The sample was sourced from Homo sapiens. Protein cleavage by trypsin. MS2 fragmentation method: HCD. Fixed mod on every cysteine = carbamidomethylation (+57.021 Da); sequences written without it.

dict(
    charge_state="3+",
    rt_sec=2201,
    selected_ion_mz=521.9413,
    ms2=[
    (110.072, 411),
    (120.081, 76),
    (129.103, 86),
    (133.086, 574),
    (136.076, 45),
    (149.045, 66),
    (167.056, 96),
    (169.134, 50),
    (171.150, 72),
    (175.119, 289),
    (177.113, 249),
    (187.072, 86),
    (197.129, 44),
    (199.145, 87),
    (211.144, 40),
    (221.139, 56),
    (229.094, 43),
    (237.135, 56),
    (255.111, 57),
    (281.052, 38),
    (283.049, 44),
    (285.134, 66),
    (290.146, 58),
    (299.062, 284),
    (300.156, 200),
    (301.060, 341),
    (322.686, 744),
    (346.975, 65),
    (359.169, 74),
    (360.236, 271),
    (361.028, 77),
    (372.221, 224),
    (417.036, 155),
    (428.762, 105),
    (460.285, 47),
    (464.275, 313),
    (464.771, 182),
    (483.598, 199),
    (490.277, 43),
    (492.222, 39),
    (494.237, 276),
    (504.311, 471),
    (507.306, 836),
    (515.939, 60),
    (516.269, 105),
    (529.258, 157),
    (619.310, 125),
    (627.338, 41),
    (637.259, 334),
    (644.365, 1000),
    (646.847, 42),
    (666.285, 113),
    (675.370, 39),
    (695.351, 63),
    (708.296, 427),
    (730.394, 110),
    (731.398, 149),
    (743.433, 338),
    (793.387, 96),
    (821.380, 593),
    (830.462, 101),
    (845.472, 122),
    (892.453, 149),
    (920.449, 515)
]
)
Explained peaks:
- 110.07: Imm-H
- 120.08: Imm-F
- 136.08: Imm-Y
- 175.12: y(1)+
- 187.07: int DA
- 237.14: int VH
- 255.11: b(2)-NH3+
- 285.13: int HF
- 300.16: int DAL
- 322.69: y(5)++
- 359.17: b(3)+
- 360.24: y(3)+
- 372.22: y(6)++
- 428.76: y(7)++
- 483.60: y(12)+++
- 490.28: y(4)-NH3+
- 507.31: y(4)+
- 515.94: p-H2O+++
- 516.27: p-NH3+++
- 529.26: b(9)++
- 627.34: y(5)-NH3+
- 637.26: b(5)+
- 644.37: y(5)+
- 646.85: y(11)++
- 695.35: b(12)++
- 708.30: b(6)+
- 743.43: y(6)+
- 793.39: a(7)+
- 821.38: b(7)+
- 892.45: a(8)+
- 920.45: b(8)+
Shortlist:
* DRSYDALVHFGKR (0.99)
Mods: none
Calculated monoisotopic mass: 1562.7954 Da
Error: +4.3 ppm
Intensity explained: 63%